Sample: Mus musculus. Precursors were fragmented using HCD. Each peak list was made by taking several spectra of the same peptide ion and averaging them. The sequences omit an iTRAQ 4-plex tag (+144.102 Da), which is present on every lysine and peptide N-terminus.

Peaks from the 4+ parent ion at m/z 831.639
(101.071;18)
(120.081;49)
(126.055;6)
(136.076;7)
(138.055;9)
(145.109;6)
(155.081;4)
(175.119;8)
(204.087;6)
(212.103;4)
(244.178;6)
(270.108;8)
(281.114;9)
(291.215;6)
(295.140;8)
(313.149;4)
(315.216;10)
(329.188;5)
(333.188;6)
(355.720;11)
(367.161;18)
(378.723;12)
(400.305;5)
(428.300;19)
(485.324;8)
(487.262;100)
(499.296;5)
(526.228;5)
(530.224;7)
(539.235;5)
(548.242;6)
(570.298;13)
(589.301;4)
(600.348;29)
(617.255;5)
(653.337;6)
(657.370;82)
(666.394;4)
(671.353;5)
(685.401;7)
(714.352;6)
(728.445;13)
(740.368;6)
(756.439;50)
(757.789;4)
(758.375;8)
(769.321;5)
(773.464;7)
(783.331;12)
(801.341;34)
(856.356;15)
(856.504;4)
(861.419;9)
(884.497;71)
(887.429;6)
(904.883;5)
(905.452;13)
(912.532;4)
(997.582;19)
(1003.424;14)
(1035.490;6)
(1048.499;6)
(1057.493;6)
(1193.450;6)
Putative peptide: VALGDGVQLPPGDYSTT(ph)PGGTLFSTT(ph)PGGTR (0.45); or VALGDGVQLPPGDYSTTPGGT(ph)LFSTT(ph)PGGTR (0.20); or VALGDGVQLPPGDYS(ph)TTPGGTLFSTT(ph)PGGTR (0.15); or VALGDGVQLPPGDYST(ph)TPGGTLFSTT(ph)PGGTR (0.10)
The peaks do not settle the modification site.
From protein: Eukaryotic translation initiation factor 4E-binding protein 1 (Eif4ebp1, Q60876); Taxon: Mus musculus
Marked peaks, assuming the first:
(101.071;18) "immonium Q"
(120.081;49) "immonium F"
(126.055;6) "?"
(136.076;7) "immonium Y"
(138.055;9) "?"
(145.109;6) "cleaved tag"
(155.081;4) "int(PG)"
(175.119;8) "y1"
(204.087;6) "?"
(212.103;4) "int(PGG)"
(244.178;6) "b1"
(270.108;8) "int(PGD)"
(281.114;9) "?"
(291.215;6) "?"
(295.140;8) "?"
(313.149;4) "int(PGGT)"
(315.216;10) "b2"
(329.188;5) "int(GGTL)"
(333.188;6) "y3"
(355.720;11) "?"
(367.161;18) "int(PPGD)"
(378.723;12) "?"
(400.305;5) "a3"
(428.300;19) "b3"
(485.324;8) "b4"
(487.262;100) "y5"
(499.296;5) "?"
(526.228;5) "?"
(530.224;7) "int(PPGDY)"
(539.235;5) "?"
(548.242;6) "?"
(570.298;13) "y6-H3PO4"
(589.301;4) "?"
(600.348;29) "b5"
(617.255;5) "int(PPGDYS)"
(653.337;6) "?"
(657.370;82) "b6"
(666.394;4) "?"
(671.353;5) "y7-H3PO4"
(685.401;7) "?"
(714.352;6) "?"
(728.445;13) "a7"
(740.368;6) "?"
(756.439;50) "b7"
(757.789;4) "?"
(758.375;8) "y8-H3PO4"
(769.321;5) "y7"
(773.464;7) "?"
(783.331;12) "?"
(801.341;34) "?"
(856.356;15) "y8"
(856.504;4) "a8"
(861.419;9) "?"
(884.497;71) "b8"
(887.429;6) "?"
(904.883;5) "?"
(905.452;13) "y9-H3PO4"
(912.532;4) "?"
(997.582;19) "b9"
(1003.424;14) "y9"
(1035.490;6) "?"
(1048.499;6) "?"
(1057.493;6) "?"
(1193.450;6) "?"